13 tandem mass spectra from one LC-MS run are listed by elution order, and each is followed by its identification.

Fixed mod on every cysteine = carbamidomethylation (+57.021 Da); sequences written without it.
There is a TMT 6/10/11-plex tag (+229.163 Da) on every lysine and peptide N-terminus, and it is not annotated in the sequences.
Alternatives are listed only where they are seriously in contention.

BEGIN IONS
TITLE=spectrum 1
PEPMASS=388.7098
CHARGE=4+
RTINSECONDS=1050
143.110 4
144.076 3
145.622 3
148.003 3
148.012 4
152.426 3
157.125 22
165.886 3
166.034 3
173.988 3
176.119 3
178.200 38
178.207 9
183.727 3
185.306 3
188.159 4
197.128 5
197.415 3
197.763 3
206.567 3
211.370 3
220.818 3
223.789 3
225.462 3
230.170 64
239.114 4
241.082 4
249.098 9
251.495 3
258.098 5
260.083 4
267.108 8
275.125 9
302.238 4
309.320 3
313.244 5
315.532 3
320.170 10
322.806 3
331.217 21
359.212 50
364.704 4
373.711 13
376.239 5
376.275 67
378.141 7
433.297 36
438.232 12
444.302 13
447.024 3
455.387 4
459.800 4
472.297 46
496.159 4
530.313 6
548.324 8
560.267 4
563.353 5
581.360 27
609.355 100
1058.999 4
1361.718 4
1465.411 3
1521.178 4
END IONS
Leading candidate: EIHHEEDGK
Assignment confidence: 0.99
Ion assignments:
230.170 → intact tag
239.114 → internal-HE-CO
249.098 → internal-HE-H2O
267.108 → internal-HE
275.125 → internal-HH
331.217 → a1
359.212 → b1
364.704 → b4-H2O^2
373.711 → b4^2
376.275 → y1
433.297 → y2
438.232 → b5^2
444.302 → a2
472.297 → b2
530.313 → y3-H2O
548.324 → y3
560.267 → b7^2
581.360 → a3
609.355 → b3

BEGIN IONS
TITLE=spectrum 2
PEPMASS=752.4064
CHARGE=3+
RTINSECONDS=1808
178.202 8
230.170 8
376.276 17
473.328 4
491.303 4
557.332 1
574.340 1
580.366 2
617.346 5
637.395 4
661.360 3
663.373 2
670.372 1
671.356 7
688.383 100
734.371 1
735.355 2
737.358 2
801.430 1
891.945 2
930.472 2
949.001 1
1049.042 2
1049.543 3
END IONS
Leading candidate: ESVQQEPDREQVQPK
Assignment confidence: 0.90
Ion assignments:
230.170 → intact tag
376.276 → y1
473.328 → y2
557.332 → y7^2
663.373 → y9^2
801.430 → b5
891.945 → b13^2
930.472 → b6
949.001 → y14^2

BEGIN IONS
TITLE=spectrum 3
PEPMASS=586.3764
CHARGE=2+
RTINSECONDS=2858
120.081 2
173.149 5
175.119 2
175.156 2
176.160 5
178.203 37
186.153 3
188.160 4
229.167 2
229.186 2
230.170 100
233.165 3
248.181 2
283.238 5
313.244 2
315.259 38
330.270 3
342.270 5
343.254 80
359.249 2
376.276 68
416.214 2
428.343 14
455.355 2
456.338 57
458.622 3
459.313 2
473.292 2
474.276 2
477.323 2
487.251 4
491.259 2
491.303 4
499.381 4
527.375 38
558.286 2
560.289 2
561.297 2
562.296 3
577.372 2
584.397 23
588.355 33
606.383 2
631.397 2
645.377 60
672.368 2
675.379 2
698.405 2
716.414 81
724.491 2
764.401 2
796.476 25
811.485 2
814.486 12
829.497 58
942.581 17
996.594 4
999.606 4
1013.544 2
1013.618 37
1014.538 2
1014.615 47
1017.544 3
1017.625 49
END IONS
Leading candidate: LIAGPDK
Assignment confidence: 0.95
Ion assignments:
230.170 → intact tag
315.259 → a1
343.254 → b1
359.249 → y1-NH3
376.276 → y1
428.343 → a2
456.338 → b2
473.292 → y2-H2O
474.276 → y2-NH3
491.303 → y2
499.381 → a3
527.375 → b3
577.372 → p-H2O^2
584.397 → b4
588.355 → y3
645.377 → y4
698.405 → y5-H2O
716.414 → y5
796.476 → b6
811.485 → y6-H2O
829.497 → y6

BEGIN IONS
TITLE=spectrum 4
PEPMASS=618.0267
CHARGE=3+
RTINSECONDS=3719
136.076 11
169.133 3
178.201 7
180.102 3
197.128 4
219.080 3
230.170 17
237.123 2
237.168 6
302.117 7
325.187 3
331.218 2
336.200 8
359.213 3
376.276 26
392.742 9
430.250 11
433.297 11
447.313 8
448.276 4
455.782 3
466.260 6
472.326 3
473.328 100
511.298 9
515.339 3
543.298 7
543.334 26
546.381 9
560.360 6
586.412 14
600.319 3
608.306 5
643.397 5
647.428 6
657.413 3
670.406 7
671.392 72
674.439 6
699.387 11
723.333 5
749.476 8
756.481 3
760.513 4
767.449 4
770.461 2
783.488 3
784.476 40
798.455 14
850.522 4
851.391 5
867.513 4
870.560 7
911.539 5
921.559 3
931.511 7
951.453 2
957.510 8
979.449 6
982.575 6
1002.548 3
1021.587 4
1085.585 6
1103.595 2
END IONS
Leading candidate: EALQLM[Oxidation]ATYLPK
Assignment confidence: 0.99
Ion assignments:
136.076 → imm Y
219.080 → internal-M[Oxidation]A
230.170 → intact tag
237.168 → y2^2
331.218 → a1
359.213 → b1
376.276 → y1
430.250 → b2
473.328 → y2
515.339 → a3
543.334 → b3
586.412 → y3
643.397 → a4
671.392 → b4
749.476 → y4
756.481 → a5
767.449 → b5-NH3
784.476 → b5
850.522 → y5
867.513 → b6-CH4SO
921.559 → y6
931.511 → b6
1002.548 → b7
1085.585 → b8-H2O
1103.595 → b8

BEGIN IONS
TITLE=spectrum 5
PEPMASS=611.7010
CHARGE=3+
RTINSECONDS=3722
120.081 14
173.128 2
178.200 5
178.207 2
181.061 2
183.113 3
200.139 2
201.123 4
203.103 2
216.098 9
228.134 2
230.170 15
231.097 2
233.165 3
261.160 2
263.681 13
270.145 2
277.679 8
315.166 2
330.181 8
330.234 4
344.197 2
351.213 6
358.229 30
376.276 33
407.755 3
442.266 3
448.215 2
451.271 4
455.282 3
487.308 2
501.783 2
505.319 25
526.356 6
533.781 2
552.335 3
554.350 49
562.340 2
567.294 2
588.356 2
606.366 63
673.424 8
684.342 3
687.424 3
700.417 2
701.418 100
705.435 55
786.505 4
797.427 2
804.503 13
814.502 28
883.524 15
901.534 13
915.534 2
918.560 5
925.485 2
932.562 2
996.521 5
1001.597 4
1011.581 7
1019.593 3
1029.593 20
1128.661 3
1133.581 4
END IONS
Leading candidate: QPVFISQVVTEK
Assignment confidence: 0.99
Ion assignments:
120.081 → imm F
173.128 → internal-IS-CO
183.113 → internal-IS-H2O
200.139 → internal-QV-CO
201.123 → internal-IS
203.103 → internal-TE-CO
216.098 → internal-SQ
228.134 → internal-QV
230.170 → intact tag
231.097 → internal-TE
233.165 → internal-FI-CO
261.160 → internal-FI
315.166 → internal-SQV
330.234 → a1
344.197 → internal-PVF
358.229 → b1
376.276 → y1
455.282 → b2
487.308 → y2-H2O
501.783 → y7-NH3^2
505.319 → y2
526.356 → a3
554.350 → b3
588.356 → y3-H2O
606.366 → y3
673.424 → a4
687.424 → y4-H2O
701.418 → b4
705.435 → y4
786.505 → a5
804.503 → y5
814.502 → b5
883.524 → b6-H2O
901.534 → b6
915.534 → y6-NH3
932.562 → y6
1001.597 → a7
1011.581 → b7-H2O
1019.593 → y7
1029.593 → b7
1128.661 → b8

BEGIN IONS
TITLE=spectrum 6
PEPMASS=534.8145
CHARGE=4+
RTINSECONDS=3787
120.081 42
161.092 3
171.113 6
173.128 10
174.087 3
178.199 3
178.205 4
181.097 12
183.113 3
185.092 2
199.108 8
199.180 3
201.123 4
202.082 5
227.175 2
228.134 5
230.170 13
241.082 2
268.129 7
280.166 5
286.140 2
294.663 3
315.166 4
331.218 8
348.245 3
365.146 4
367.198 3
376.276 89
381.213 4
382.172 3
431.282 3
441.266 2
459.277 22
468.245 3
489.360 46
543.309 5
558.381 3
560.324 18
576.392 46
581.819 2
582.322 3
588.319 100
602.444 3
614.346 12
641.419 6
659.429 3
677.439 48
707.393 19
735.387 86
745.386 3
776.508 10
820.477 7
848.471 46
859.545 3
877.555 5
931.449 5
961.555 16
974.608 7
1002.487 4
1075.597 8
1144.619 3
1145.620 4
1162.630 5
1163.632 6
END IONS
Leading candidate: TQEFILNSPTVTSIK
Assignment confidence: 0.99
Ion assignments:
120.081 → imm F
171.113 → internal-PT-CO
173.128 → internal-TV-CO
174.087 → internal-NS-CO
181.097 → internal-PT-H2O
183.113 → internal-TV-H2O
185.092 → internal-SP
199.108 → internal-PT
199.180 → internal-IL-CO
201.123 → internal-TV
202.082 → internal-NS
227.175 → internal-IL
228.134 → internal-LN
230.170 → intact tag
268.129 → internal-SPT-H2O
286.140 → internal-SPT
315.166 → internal-LNS
331.218 → b1
376.276 → y1
431.282 → a2
441.266 → b2-H2O
459.277 → b2
489.360 → y2
558.381 → y3-H2O
560.324 → a3
576.392 → y3
588.319 → b3
659.429 → y4-H2O
677.439 → y4
707.393 → a4
735.387 → b4
776.508 → y5
820.477 → a5
848.471 → b5
859.545 → y6-H2O
877.555 → y6
961.555 → b6
974.608 → y7
1075.597 → b7
1144.619 → b8-H2O
1145.620 → b8-H2O M+1
1162.630 → b8
1163.632 → b8 M+1

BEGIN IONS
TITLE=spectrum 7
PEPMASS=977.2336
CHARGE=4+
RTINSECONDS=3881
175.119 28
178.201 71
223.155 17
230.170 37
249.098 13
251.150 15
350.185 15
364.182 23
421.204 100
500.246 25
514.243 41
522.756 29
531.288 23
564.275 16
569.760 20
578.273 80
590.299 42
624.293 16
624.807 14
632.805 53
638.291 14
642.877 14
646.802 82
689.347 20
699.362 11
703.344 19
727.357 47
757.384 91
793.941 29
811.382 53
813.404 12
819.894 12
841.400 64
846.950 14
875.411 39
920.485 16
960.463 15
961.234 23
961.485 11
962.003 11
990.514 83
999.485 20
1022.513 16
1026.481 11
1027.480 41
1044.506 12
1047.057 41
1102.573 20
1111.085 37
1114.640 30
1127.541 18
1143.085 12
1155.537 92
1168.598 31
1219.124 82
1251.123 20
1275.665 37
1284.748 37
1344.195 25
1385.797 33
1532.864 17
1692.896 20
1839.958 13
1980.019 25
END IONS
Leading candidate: EGSSHNWQHITDQIGM[Oxidation]FCFTGLKPEQVER
Assignment confidence: 0.99
Ion assignments:
175.119 → y1
223.155 → internal-HI-CO
230.170 → intact tag
251.150 → internal-HI
364.182 → b5^2
421.204 → b6^2
514.243 → b7^2
531.288 → y4
569.760 → b8-NH3^2
578.273 → b8^2
590.299 → b4
638.291 → b9-NH3^2
642.877 → y9^2
646.802 → b9^2
699.362 → a5
703.344 → b10^2
727.357 → b5
757.384 → y6
811.382 → b12^2
813.404 → a6
841.400 → b6
846.950 → y12^2
875.411 → b13^2
920.485 → y13^2
960.463 → b15^2
961.234 → p-CH4SO^4
961.485 → p-CH4SO^4 M+1
990.514 → y15-CH4SO^2
999.485 → a7
1022.513 → y15^2
1027.480 → b7
1111.085 → y17-CH4SO^2
1114.640 → y7
1127.541 → a8
1143.085 → y17^2
1155.537 → b8
1219.124 → y19-CH4SO^2
1251.123 → y19^2
1284.748 → y9
1385.797 → y10
1532.864 → y11
1692.896 → y12
1839.958 → y13
1980.019 → y15-CH4SO

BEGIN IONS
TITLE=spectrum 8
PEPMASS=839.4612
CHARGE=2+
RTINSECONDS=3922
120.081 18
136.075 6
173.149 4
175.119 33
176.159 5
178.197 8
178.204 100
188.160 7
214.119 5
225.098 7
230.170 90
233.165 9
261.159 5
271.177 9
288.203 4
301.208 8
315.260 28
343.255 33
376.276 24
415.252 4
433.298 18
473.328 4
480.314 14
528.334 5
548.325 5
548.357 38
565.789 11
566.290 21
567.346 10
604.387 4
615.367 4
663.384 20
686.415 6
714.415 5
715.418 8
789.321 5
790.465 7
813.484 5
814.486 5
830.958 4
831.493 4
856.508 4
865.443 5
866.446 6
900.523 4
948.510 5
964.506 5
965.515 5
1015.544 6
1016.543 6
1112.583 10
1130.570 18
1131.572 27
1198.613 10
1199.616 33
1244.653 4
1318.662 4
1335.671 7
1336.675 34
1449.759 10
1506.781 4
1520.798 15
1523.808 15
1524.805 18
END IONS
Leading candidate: LHSFVSDDIFLR
Assignment confidence: 0.99
Ion assignments:
120.081 → imm F
175.119 → y1
230.170 → intact tag
271.177 → y2-NH3
288.203 → y2
315.260 → a1
343.255 → b1
480.314 → b2
548.357 → y4
565.789 → b8^2
567.346 → b3
663.384 → y5
686.415 → a4
714.415 → b4
813.484 → b5
865.443 → y7
900.523 → b6
964.506 → y8
965.515 → y8 M+1
1015.544 → b7
1016.543 → b7 M+1
1130.570 → b8
1198.613 → y10
1335.671 → y11

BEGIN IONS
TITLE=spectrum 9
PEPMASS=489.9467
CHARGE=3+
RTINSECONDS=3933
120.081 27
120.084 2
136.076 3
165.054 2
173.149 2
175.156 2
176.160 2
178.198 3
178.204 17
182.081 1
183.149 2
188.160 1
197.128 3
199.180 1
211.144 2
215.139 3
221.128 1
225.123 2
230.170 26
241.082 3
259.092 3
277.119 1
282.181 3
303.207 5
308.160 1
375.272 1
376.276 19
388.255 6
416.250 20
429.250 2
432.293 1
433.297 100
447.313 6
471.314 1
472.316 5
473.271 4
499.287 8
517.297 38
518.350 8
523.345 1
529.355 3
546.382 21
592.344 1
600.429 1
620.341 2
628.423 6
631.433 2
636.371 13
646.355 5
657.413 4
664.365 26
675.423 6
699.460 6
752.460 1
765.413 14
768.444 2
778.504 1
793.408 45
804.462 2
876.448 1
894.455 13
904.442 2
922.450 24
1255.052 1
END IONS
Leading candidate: WTFEELGK
Assignment confidence: 0.99
Ion assignments:
120.081 → imm F
230.170 → intact tag
241.082 → internal-EE-H2O
259.092 → internal-EE
277.119 → internal-FE
376.276 → y1
388.255 → a1
416.250 → b1
433.297 → y2
499.287 → b2-H2O
517.297 → b2
529.355 → y3-NH3
546.382 → y3
636.371 → a3
646.355 → b3-H2O
657.413 → y4-H2O
664.365 → b3
675.423 → y4
765.413 → a4
793.408 → b4
804.462 → y5
894.455 → a5
904.442 → b5-H2O
922.450 → b5

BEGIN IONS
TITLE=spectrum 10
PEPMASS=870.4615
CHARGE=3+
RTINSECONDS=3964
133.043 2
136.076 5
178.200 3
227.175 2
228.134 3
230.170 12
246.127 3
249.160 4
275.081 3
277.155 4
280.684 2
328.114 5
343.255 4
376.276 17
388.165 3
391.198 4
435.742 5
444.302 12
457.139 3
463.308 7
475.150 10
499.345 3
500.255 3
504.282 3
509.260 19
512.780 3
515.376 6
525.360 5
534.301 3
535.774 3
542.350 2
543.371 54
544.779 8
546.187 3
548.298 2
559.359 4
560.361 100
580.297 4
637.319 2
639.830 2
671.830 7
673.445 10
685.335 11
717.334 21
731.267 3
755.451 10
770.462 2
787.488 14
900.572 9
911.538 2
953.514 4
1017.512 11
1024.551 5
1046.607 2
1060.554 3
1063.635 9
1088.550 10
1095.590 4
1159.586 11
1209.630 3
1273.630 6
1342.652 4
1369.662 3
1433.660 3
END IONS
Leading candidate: LTVPDDM[Oxidation]AANCIYLNIPSK
Assignment confidence: 0.99
Ion assignments:
133.043 → imm C(cam)
136.076 → imm Y
228.134 → internal-LN
230.170 → intact tag
249.160 → internal-IY-CO
275.081 → internal-NC
277.155 → internal-IY
280.684 → y3^2
328.114 → internal-PDD
343.255 → b1
376.276 → y1
388.165 → internal-NCI
391.198 → internal-YLN
444.302 → b2
463.308 → y2
475.150 → internal-PDDM[Oxidation]
504.282 → internal-IYLN
515.376 → a3
525.360 → b3-H2O
542.350 → y3-H2O
543.371 → b3
546.187 → internal-PDDM[Oxidation]A
560.361 → y3
673.445 → y4
755.451 → b5
770.462 → y5-NH3
787.488 → y5
900.572 → y6
953.514 → b7-CH4SO
1017.512 → b7
1024.551 → b8-CH4SO
1046.607 → y7-NH3
1060.554 → a8
1063.635 → y7
1088.550 → b8
1095.590 → b9-CH4SO
1159.586 → b9
1209.630 → b10-CH4SO
1273.630 → b10
1369.662 → b11-CH4SO
1433.660 → b11

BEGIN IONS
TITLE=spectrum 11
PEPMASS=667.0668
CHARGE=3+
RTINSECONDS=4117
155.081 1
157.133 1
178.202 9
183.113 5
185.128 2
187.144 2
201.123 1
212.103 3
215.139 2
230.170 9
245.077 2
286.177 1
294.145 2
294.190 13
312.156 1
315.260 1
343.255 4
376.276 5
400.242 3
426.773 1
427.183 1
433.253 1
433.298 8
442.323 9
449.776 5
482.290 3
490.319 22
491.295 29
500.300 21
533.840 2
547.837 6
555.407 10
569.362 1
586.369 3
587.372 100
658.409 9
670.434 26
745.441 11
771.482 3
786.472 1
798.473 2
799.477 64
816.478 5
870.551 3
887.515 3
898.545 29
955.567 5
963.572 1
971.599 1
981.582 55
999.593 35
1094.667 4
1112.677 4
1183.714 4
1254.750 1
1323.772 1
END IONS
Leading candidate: LVLDEVTLAASAPGGK
Assignment confidence: 0.99
Ion assignments:
155.081 → internal-PG
157.133 → internal-LA-CO
183.113 → internal-VT-H2O
185.128 → internal-LA
187.144 → internal-TL-CO
201.123 → internal-VT
212.103 → internal-PGG
215.139 → internal-TL
230.170 → intact tag
245.077 → internal-DE
286.177 → internal-TLA
294.190 → y4^2
315.260 → a1
343.255 → b1
376.276 → y1
433.298 → y2
442.323 → b2
490.319 → y3
555.407 → b3
569.362 → y4-H2O
587.372 → y4
658.409 → y5
670.434 → b4
745.441 → y6
771.482 → a5
798.473 → y7-H2O
799.477 → b5
816.478 → y7
870.551 → a6
887.515 → y8
898.545 → b6
971.599 → a7
981.582 → b7-H2O
999.593 → b7
1094.667 → b8-H2O
1112.677 → b8
1183.714 → b9
1254.750 → b10
1323.772 → b11-H2O

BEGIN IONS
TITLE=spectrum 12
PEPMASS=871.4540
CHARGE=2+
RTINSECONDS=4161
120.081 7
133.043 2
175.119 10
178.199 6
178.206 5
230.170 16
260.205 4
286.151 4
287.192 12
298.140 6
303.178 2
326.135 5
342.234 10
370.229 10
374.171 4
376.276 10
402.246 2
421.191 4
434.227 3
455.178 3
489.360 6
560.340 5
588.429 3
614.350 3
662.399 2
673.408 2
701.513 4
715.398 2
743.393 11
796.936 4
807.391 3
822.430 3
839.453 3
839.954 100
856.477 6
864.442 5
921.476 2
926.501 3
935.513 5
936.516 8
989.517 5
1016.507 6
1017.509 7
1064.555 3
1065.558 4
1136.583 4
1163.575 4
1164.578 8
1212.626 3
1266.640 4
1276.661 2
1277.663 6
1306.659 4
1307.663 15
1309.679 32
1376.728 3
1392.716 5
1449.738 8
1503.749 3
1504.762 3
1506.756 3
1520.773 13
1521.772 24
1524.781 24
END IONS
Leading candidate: GM[Oxidation]PFELCFLVQR
Assignment confidence: 0.90
Ion assignments:
120.081 → imm F
133.043 → imm C(cam)
175.119 → y1
230.170 → intact tag
286.151 → y2-NH3
287.192 → b1
303.178 → y2
370.229 → b2-CH4SO
402.246 → y3
434.227 → b2
614.350 → b4-CH4SO
662.399 → y5
743.393 → b5-CH4SO
807.391 → b5
822.430 → y6
839.453 → p-CH4SO^2
856.477 → b6-CH4SO
935.513 → y7
1016.507 → b7-CH4SO
1017.509 → b7-CH4SO M+1
1064.555 → y8
1163.575 → b8-CH4SO
1276.661 → b9-CH4SO

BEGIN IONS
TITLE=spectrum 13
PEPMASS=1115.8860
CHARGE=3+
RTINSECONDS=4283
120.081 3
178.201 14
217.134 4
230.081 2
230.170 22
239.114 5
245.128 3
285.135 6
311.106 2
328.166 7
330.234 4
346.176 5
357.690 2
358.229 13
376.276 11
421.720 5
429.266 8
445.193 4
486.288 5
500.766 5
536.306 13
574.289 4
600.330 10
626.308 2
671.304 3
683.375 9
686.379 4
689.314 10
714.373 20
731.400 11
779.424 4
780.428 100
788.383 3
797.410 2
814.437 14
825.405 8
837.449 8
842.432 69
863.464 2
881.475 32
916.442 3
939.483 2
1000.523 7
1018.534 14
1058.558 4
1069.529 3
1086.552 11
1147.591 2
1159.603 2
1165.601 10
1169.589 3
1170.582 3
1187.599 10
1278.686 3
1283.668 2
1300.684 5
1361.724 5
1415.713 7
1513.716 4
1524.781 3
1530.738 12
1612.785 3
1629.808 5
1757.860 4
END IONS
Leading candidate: QAGNNQPFTLDDVQYM[Oxidation]IFHTPFCK
Assignment confidence: 0.99
Ion assignments:
120.081 → imm F
217.134 → internal-PF-CO
230.170 → intact tag
239.114 → internal-HT
245.128 → internal-PF
285.135 → internal-FH
311.106 → internal-YM[Oxidation]
328.166 → internal-PFT-H2O
330.234 → a1
346.176 → internal-PFT
358.229 → b1
376.276 → y1
429.266 → b2
445.193 → internal-TLDD
486.288 → b3
500.766 → y6-H2O^2
536.306 → y2
574.289 → internal-PFTLD
600.330 → b4
683.375 → y3
686.379 → a5
689.314 → internal-PFTLDD
714.373 → b5
780.428 → y4
814.437 → a6
825.405 → b6-NH3
842.432 → b6
863.464 → y5-H2O
881.475 → y5
939.483 → b7
1000.523 → y6-H2O
1018.534 → y6
1058.558 → a8
1069.529 → b8-NH3
1086.552 → b8
1147.591 → y7-H2O
1159.603 → a9
1165.601 → y7
1169.589 → b9-H2O
1170.582 → b9-NH3
1187.599 → b9
1278.686 → y8
1283.668 → b10-NH3
1300.684 → b10
1361.724 → y9-CH4SO
1415.713 → b11
1513.716 → b12-NH3
1524.781 → y10-CH4SO
1530.738 → b12
1612.785 → b13-NH3
1629.808 → b13
1757.860 → b14

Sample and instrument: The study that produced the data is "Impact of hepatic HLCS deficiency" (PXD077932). Biological source: Mus musculus. Sample conditions: run type: fraction series; material: liver; genotype: Hlcs floxed; time: 24 h fasted; tmt mix: eGFP-injected control and iCre-injected Hlcs liver knockout; fraction: 9. Protein digestion was performed with trypsin. Spectra were acquired by HCD fragmentation; the instrument was Orbitrap Fusion Lumos.